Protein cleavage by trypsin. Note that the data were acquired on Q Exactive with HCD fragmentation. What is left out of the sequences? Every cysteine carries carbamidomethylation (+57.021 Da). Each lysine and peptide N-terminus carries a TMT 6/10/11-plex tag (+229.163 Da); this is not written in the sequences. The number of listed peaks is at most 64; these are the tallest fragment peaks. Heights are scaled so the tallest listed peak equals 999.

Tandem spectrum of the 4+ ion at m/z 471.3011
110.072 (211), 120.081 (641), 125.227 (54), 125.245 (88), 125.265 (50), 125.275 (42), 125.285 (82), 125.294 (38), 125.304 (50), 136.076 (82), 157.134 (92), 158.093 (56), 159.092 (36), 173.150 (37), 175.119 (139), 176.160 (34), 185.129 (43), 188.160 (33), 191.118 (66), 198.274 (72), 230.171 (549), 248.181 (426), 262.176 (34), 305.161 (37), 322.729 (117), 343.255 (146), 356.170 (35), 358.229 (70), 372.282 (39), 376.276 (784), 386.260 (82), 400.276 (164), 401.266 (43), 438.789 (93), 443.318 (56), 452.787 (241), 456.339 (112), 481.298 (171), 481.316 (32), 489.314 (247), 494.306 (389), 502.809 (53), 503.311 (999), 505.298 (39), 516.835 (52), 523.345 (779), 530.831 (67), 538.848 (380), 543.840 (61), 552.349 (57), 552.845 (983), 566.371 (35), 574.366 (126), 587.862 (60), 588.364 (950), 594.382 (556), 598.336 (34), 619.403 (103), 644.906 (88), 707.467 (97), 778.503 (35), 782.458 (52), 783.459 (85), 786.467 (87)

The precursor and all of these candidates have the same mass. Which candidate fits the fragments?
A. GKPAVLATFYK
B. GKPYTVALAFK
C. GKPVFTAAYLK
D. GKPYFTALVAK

Choose B, GKPYTVALAFK. Count the b and y ions that match: 2 for A, 12 for B, 2 for C and 3 for D.

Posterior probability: 0.99
Ion assignments:
- b5 2+, 503.311
- b6 2+, 552.845
- b7 2+, 588.364
- y1, 376.276
- y2, 523.345
- immonium F, 120.081
- y3, 594.382
- whole tag, 230.171
- b5-H2O 2+, 494.306
- b4 2+, 452.787
- y7-NH3 2+, 481.298
- b2 2+, 322.729
- y4, 707.467
- int. AL-CO, 157.134
- b8 2+, 644.906
- immonium Y, 136.076
- b6-H2O 2+, 543.840
- int. AL, 185.129
- y5, 778.503
- y2 2+, 262.176